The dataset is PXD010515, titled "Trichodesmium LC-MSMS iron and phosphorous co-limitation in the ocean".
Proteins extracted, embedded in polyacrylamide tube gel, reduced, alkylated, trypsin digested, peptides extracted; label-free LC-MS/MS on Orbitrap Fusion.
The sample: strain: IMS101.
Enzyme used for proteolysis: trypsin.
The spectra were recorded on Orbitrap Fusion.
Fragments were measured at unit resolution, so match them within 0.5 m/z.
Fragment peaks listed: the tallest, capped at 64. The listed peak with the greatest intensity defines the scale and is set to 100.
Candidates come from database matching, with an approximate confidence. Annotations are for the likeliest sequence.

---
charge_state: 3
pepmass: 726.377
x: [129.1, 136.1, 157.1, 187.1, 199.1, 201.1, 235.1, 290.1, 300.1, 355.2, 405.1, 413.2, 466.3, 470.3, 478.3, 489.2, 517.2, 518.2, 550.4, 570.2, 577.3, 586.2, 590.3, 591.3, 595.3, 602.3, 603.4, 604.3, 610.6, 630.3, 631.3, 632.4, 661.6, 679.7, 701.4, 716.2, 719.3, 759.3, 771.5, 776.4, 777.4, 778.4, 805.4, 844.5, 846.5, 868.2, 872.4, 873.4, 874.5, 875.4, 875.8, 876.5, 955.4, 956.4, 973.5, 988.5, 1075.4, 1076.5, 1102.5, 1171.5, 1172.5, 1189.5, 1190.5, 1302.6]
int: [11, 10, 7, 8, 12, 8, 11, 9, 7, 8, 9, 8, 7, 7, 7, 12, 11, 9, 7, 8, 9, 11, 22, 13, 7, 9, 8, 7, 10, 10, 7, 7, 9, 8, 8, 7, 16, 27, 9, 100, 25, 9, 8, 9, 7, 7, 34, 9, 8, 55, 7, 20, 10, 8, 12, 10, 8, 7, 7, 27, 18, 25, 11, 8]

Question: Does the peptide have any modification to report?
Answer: Yes, it has carbamidomethylation on C5 and carbamidomethylation on C16.

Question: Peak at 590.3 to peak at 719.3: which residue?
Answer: The difference is 129.0, which corresponds to glutamate (E), residue mass 129.0.

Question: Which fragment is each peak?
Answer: 129.1 -> y1-H2O, 187.1 -> y3 2+, 470.3 -> b4, 586.2 -> b10-H2O 2+, 590.3 -> y5, 595.3 -> b10 2+, 602.3 -> a5, 630.3 -> b5, 719.3 -> y6, 759.3 -> b6, 776.4 -> y7, 777.4 -> y7 isotope, 844.5 -> a7, 872.4 -> b7, 873.4 -> b7 isotope, 875.4 -> y8, 955.4 -> b8-H2O, 973.5 -> b8, 988.5 -> y9, 1075.4 -> y10, 1102.5 -> b9, 1171.5 -> b10-H2O, 1172.5 -> b10-H2O isotope, 1189.5 -> b10, 1190.5 -> b10 isotope, 1302.6 -> b11

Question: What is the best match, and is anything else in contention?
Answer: KLLDC(cam)EITESIVGEGC(cam)ILK
Confidence: very strong, 99%

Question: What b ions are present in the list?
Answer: b4, b5, b6, b7, b8, b9, b10 and b11.

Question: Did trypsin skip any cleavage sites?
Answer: 1 skipped, after K1.